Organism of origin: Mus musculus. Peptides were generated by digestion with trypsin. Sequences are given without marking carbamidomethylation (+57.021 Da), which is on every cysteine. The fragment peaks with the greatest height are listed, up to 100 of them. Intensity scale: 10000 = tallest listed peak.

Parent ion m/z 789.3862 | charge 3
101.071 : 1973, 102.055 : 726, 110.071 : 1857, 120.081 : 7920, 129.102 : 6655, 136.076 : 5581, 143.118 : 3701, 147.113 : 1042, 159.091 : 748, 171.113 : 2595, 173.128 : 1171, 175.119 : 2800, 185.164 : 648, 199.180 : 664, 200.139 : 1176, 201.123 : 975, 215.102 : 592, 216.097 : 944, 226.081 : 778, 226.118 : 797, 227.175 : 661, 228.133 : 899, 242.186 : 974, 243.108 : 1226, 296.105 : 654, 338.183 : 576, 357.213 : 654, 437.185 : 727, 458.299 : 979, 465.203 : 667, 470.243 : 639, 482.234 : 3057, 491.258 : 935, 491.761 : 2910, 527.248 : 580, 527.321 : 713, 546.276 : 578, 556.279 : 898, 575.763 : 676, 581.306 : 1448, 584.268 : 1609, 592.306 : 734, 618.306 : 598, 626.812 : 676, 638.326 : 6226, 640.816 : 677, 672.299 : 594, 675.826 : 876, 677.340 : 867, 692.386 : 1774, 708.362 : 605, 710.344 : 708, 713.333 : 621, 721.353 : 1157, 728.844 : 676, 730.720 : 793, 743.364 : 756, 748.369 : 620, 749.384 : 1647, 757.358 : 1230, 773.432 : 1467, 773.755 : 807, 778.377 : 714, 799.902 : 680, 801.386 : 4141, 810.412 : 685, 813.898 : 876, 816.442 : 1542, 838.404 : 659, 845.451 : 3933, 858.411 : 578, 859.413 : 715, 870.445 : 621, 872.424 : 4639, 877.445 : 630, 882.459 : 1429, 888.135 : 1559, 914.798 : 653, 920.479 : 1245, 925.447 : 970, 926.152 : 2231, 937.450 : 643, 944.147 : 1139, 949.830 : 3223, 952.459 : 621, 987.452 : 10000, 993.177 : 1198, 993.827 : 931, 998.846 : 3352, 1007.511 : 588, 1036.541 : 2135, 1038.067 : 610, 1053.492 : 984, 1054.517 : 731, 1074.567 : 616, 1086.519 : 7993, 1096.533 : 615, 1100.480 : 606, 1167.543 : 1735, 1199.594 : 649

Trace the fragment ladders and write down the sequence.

For precursor m/z 789.3862 and charge 3+: neutral mass 2365.137 Da.

y series (read from the C-terminus; start 19.018, water plus a proton):
y1 175.119: +156.101 = R
y2 338.183: +163.064 = Y
y4 482.234: +144.051 = maybe G + S; order not shown
y5 581.306: +99.072 = V
y6 638.326: +57.020 = G
y7 801.386: +163.060 = Y
y8 872.424: +71.038 = A
y9 987.452: +115.028 = D
y10 1086.519: +99.067 = V
y11 1199.594: +113.075 = L/I
From the final y ion to the full peptide (MH+): 1166.55 = unidentified residues

b series read N-terminus first; origin at a proton (1.007):
b2 216.097: +215.090 = maybe N + T, or Q + S; order not shown
b4 491.258: +275.161 = maybe F + K; order not shown
b5 592.306: +101.048 = T
b6 721.353: +129.047 = E
b7 778.377: +57.024 = G
b8 925.447: +147.070 = F
b9 1053.492: +128.045 = Q
b10 1167.543: +114.051 = N

Result: <215.090><275.161>TEGFQNLVDAYGV<144.051>YR, incomplete where a mass is shown. I and L are not distinguished.

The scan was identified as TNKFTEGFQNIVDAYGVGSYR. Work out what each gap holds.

215.090 = TN (calculated 215.091)
275.161 = KF (calculated 275.163)
144.051 = GS (calculated 144.053)
Total: 2365.134 Da calculated, 2365.137 Da from the precursor.

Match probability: 99%
Peak labels: Q immonium (101.07), E immonium (102.06), F immonium (120.08), Y immonium (136.08), y1+ (175.12), internal NI-CO (200.14), internal VD (215.10), b2+ (216.10), internal NI (228.13), internal QN (243.11), y2+ (338.18), y4-NH3+ (465.20), y4+ (482.23), b4+ (491.26), b9++ (527.25), b10-NH3++ (575.76), y5+ (581.31), b10++ (584.27), b5+ (592.31), y6+ (638.33), b11++ (640.82), b6+ (721.35), b7+ (778.38), y7+ (801.39), y8+ (872.42), b8+ (925.45), y9+ (987.45), b9+ (1053.49), y10+ (1086.52), b20++ (1096.53), b10+ (1167.54), y11+ (1199.59)